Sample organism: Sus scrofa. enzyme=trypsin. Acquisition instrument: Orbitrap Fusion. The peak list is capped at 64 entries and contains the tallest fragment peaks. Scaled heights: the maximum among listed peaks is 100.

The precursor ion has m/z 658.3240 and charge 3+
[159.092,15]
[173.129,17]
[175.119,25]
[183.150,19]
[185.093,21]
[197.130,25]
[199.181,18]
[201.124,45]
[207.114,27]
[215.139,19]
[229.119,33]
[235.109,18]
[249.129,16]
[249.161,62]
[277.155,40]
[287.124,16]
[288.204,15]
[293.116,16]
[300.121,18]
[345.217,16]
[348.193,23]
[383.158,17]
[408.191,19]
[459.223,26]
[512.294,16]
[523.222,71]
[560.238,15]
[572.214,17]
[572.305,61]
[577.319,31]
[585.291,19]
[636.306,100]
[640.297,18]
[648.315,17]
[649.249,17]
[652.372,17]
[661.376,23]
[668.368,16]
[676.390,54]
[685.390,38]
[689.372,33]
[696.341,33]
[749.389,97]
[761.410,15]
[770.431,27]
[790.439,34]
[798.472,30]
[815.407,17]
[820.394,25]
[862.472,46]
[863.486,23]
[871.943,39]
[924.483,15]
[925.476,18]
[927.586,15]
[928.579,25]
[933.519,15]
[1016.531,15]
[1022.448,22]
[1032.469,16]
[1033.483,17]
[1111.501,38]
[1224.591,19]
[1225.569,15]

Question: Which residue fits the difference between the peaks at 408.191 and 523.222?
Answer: The gap is 115.031, which matches aspartate (D), residue mass 115.027.

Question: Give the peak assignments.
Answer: y3 = 408.191; y4 = 523.222; y5 = 636.306; y6 = 749.389; y7 = 862.472; y8 = 933.519; b2 = 277.155; b3 = 348.193; b5 = 640.297; b10 = 1111.501; b11 = 1224.591; y4-CH4SO = 459.223; y5-CH4SO = 572.305; y6-CH4SO = 685.390; y7-CH4SO = 798.472; y9-H2O = 1016.531; b9-H2O = 1022.448; a2 = 249.161; int PSD = 300.121; int PSDTAL = 585.291

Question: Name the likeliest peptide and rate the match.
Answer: LYAYEPSDTALLLDNM(+15.99)K
Probability correct: 99%

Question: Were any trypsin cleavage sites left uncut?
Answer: None were missed.

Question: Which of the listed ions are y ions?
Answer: y3, y4, y5, y6, y7 and y8.

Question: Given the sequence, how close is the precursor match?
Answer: Compared with the calculated m/z (658.3239), the error amounts to +0.1 ppm.

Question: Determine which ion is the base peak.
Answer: Peak at m/z 636.306, assigned y5: the last 5 residues (LDNMK), charge 1+.